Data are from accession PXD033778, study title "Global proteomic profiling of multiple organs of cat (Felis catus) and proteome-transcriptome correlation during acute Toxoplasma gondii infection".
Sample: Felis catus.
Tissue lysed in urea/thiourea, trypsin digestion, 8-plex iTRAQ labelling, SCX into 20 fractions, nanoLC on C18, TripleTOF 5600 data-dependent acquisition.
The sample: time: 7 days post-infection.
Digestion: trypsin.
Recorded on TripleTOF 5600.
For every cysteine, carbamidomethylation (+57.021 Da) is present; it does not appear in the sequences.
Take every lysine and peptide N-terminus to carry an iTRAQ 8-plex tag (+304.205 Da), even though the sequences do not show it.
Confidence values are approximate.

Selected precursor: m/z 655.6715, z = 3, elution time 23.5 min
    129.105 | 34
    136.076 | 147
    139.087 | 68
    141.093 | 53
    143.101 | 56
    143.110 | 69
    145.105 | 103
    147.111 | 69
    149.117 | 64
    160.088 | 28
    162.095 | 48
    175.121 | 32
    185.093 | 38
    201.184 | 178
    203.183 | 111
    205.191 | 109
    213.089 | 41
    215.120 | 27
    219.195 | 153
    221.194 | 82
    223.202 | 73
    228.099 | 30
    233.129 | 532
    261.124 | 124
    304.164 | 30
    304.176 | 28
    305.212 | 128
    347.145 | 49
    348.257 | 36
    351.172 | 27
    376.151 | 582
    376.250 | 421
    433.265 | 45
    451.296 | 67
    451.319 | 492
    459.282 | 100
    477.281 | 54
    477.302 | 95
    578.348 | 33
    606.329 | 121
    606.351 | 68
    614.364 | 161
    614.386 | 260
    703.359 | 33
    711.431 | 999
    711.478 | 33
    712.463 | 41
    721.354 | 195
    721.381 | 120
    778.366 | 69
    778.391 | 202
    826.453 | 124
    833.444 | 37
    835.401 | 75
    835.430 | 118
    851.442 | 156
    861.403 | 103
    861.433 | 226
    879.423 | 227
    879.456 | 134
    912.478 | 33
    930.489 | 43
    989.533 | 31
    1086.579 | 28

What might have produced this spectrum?
ATEDGTPYDPYK - high

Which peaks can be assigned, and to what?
{"136.076": "imm. Y", "185.093": "int DP-CO", "213.089": "int DP", "233.129": "int PY-CO", "261.124": "int PY", "305.212": "intact tag", "348.257": "a1", "376.151": "int PYD", "376.250": "b1", "451.319": "y1", "459.282": "b2-H2O", "477.302": "b2", "578.348": "a3", "606.351": "b3", "614.386": "y2", "703.359": "b4-H2O", "711.431": "y3", "721.354": "b4", "778.391": "b5", "826.453": "y4", "851.442": "a6", "861.433": "b6-H2O", "879.423": "b6", "989.533": "y5", "1086.579": "y6"}

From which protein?
Oxysterol-binding protein (OSBP, A0ABI8APW9), residues 758 to 769.

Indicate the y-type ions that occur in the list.
y1, y2, y3, y4, y5 and y6.

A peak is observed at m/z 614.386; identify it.
m/z 614.386 is assigned as y2, that is, the last 2 residues (YK), charge 1+.